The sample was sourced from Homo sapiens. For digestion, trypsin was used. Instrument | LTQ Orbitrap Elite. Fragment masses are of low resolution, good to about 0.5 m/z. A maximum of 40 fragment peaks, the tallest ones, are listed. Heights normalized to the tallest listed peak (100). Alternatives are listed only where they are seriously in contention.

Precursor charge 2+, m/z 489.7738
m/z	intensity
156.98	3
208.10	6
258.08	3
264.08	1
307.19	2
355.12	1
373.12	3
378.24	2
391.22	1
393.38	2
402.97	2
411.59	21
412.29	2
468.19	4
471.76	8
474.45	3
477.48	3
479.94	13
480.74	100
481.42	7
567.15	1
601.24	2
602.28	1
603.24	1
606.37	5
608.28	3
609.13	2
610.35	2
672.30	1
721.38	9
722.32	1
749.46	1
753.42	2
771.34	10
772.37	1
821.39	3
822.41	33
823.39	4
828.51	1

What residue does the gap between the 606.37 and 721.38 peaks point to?
Gap of 115.01 observed, consistent with residue mass 115.03 for aspartate (D).

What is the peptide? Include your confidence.
GVTDLDAVGK(+4)
Conf.: 99%

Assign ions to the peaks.
480.74: precursor-H2O++
822.41: y8
411.59: y8++
771.34: b8
721.38: y7
208.10: y2
606.37: y6
823.39: y8 isotope
468.19: b5-H2O
156.98: b2
373.12: b4
258.08: b3
378.24: y4
601.24: b6
307.19: y3
722.32: y7 isotope
672.30: b7
772.37: b8 isotope

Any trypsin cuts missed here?
No missed cleavages.

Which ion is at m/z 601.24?
m/z 601.24 is labelled b6, which refers to the first 6 residues (GVTDLD), charge 1+.